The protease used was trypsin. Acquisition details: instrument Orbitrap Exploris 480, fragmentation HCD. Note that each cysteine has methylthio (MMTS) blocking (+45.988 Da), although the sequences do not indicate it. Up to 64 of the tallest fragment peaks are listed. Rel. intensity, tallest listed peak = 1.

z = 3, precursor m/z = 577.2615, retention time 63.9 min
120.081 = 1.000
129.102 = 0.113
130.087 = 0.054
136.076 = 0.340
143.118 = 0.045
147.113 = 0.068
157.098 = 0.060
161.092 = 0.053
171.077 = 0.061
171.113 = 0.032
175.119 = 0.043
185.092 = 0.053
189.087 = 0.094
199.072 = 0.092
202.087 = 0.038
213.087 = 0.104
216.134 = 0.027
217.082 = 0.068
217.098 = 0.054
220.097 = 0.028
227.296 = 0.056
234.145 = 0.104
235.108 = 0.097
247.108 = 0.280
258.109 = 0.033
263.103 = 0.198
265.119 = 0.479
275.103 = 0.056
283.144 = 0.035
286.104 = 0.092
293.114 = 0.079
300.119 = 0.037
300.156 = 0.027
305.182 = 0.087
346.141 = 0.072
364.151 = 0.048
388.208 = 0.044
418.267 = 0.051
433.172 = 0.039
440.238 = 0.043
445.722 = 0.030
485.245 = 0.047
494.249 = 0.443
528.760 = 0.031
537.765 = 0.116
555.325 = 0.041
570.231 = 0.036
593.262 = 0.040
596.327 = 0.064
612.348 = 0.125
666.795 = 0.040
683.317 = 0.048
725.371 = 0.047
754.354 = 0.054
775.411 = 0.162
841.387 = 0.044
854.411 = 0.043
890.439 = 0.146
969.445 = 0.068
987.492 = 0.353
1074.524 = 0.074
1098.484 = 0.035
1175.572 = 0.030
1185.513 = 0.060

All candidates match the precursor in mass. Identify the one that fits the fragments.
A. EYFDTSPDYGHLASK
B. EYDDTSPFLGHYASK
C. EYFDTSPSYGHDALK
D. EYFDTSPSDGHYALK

A. Matches (b and y ions) = 16 for A, 6 for B, 9 for C and 9 for D.

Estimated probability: 0.99
Labelled peaks: imm. F at 120.081, y1-18 at 129.102, y1-17 at 130.087, imm. Y at 136.076, y1 at 147.113, internal SP-28 at 157.098, internal TS-28 at 161.092, internal TS-18 at 171.077, internal SP at 185.092, internal TS at 189.087, internal DT-18 at 199.072, internal PD at 213.087, y2-18 at 216.134, internal DT at 217.082, y2 at 234.145, internal FD-28 at 235.108, internal FD at 263.103, a2 at 265.119, b2-18 at 275.103, b2 at 293.114, internal SPD at 300.119, y3 at 305.182, internal FDT-18 at 346.141, internal FDT at 364.151, y7^2 at 388.208, y4 at 418.267, internal PDYG at 433.172, y8^2 at 445.722, y9-18^2 at 485.245, y9^2 at 494.249, y10-18^2 at 528.760, y10^2 at 537.765, y5 at 555.325, internal PDYGH at 570.231, y6 at 612.348, internal PDYGHL at 683.317, y7 at 775.411, y8 at 890.439, y9 at 987.492, y10 at 1074.524, y11 at 1175.572